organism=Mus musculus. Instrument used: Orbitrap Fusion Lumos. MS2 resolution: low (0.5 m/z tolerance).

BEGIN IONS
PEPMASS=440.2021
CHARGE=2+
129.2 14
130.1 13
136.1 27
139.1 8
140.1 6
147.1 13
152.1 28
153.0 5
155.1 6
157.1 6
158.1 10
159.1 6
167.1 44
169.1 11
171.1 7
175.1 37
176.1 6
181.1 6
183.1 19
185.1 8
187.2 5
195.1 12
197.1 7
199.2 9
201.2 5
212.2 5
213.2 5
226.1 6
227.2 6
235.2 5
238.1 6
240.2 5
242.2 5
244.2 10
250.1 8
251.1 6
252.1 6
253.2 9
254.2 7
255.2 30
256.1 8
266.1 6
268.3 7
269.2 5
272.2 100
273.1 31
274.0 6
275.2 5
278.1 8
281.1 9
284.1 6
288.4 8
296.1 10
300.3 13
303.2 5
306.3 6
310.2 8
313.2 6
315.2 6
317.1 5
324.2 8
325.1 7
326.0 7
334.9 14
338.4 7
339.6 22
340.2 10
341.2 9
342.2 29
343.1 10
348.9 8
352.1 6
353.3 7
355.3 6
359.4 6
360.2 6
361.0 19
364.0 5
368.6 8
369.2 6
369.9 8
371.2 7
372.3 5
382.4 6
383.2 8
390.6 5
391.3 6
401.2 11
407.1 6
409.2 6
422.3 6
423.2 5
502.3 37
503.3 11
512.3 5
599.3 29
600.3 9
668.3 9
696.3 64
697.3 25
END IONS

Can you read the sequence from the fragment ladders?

The 2+ precursor ion, m/z 440.2021, has neutral mass 878.390 Da.

The y series is read from the C-terminus and starts from water plus a proton (19.018):
y1 175.1: +156.1 = R
y2 272.2: +97.1 = P
y3 401.2: +129.0 = E
y4 502.3: +101.1 = T
y5 599.3: +97.0 = P
Difference between MH+ and the last y ion: 280.1 = a stretch that the mass alone does not identify

Putting the steps together: [gap 280.1]PTEPR. This is not a full sequence.

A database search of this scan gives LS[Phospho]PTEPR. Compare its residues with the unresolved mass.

280.1 Da is LS[Phospho], whose residues add up to 280.082.
The whole peptide comes to 878.390 Da, against 878.390 measured.

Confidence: confident, 99%
Fragment matches:
- y1-H2O+, 157.1
- y1-NH3+, 158.1
- y1+, 175.1
- b2-H3PO4+, 183.1
- y2-NH3+, 255.2
- y2+, 272.2
- b2+, 281.1
- y5++, 300.3
- y3+, 401.2
- y4+, 502.3
- y4+ iso1, 503.3
- y5+, 599.3
- y5+ iso1, 600.3
- y6-H3PO4+, 668.3